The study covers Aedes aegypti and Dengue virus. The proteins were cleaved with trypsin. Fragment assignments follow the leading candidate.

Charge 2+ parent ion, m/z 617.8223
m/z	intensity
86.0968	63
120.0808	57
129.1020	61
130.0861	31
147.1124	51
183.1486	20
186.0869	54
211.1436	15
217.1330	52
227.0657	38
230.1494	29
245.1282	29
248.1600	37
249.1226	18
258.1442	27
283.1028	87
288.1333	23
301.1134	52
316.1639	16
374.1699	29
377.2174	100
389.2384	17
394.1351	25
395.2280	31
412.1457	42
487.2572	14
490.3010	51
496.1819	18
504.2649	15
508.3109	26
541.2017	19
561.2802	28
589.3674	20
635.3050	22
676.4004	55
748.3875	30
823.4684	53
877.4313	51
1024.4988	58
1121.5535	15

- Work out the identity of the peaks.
  147.1124 -> y1, 389.2384 -> y3, 504.2649 -> y4, 635.3050 -> y5, 748.3875 -> y6, 877.4313 -> y7, 1024.4988 -> y8, 1121.5535 -> y9, 561.2802 -> y9 2+, 211.1436 -> b2, 487.2572 -> b4, 129.1020 -> y1-H2O, 130.0861 -> y1-NH3, 258.1442 -> y2-H2O, 183.1486 -> a2, 374.1699 -> int PFE, 86.0968 -> immonium L/I, 120.0808 -> immonium F

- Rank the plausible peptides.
  IPFEIMDLEK [0.99]

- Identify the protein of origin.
  Genome polyprotein (A0A1S6Q9R3, Dengue virus), residues 615 to 624 (other genes whose proteins hold it: 338).

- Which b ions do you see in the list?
  b2 and b4.

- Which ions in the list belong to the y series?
  y1, y3, y4, y5, y6, y7, y8 and y9.